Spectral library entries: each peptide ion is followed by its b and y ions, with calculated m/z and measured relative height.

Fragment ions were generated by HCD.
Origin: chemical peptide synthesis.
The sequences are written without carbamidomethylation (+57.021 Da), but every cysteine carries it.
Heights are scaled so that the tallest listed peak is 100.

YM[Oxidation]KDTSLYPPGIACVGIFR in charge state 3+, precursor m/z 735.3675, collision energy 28
175.12 [1] = y1+ / 311.11 [1] = b2+ / 322.19 [1] = y2+ / 428.20 [1] = b7++ / 435.27 [1] = y3+ /
439.20 [1] = b3+ / 492.29 [3] = y4+ / 509.73 [1] = b8++ / 545.30 [10] = y10++ / 554.23 [1] = b4+ /
558.26 [1] = b9++ / 591.36 [1] = y5+ / 593.82 [100] = y11++ / 606.78 [1] = b10++ / 635.29 [1] = b11++ /
655.28 [1] = b5+ / 675.36 [2] = y12++ / 727.36 [1] = b13++ / 742.31 [1] = b6+ / 751.39 [4] = y6+ /
822.43 [7] = y7+ / 855.39 [4] = b7+ / 935.51 [1] = y8+ / 992.53 [3] = y9+ / 1018.46 [13] = b8+ /
1089.59 [17] = y10+ / 1186.64 [6] = y11+

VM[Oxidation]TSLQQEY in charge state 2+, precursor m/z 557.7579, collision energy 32
182.08 [100] = y1+ / 247.11 [36] = b2+ / 348.16 [9] = b3+ / 435.19 [15] = b4+ / 548.27 [27] = b5+ /
676.33 [12] = b6+ / 804.39 [7] = b7+

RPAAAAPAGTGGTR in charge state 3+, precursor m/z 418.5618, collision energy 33
175.12 [10] = y1+ / 234.14 [2] = b5++ / 246.13 [1] = y5++ / 254.16 [1] = b2+ / 269.66 [5] = b6++ /
276.17 [1] = y2+ / 318.18 [4] = b7++ / 325.20 [1] = b3+ / 333.19 [4] = y3+ / 358.69 [11] = y8++ /
390.21 [23] = y4+ / 394.21 [1] = y9++ / 396.24 [8] = b4+ / 467.27 [42] = b5+ / 491.26 [10] = y5+ /
538.31 [100] = b6+ / 548.28 [49] = y6+ / 549.29 [10] = y13++ / 619.32 [37] = y7+ / 635.36 [1] = b7+ /
706.40 [4] = b8+ / 716.37 [13] = y8+ / 763.42 [6] = b9+

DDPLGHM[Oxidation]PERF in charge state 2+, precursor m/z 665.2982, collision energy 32
166.09 [11] = y1+ / 231.06 [6] = b2+ / 322.19 [7] = y2+ / 328.11 [25] = b3+ / 416.69 [12] = y6++ /
441.20 [3] = b4+ / 445.20 [16] = y7++ / 451.23 [1] = y3+ / 498.22 [7] = b5+ / 501.74 [9] = y8++ /
548.28 [45] = y4+ / 550.27 [100] = y9++ / 582.76 [3] = b10++ / 607.78 [8] = y10++ / 635.28 [9] = b6+ /
695.32 [17] = y5+ / 782.31 [5] = b7+ / 832.38 [11] = y6+ / 889.40 [29] = y7+ / 1002.48 [6] = y8+ /
1099.54 [3] = y9+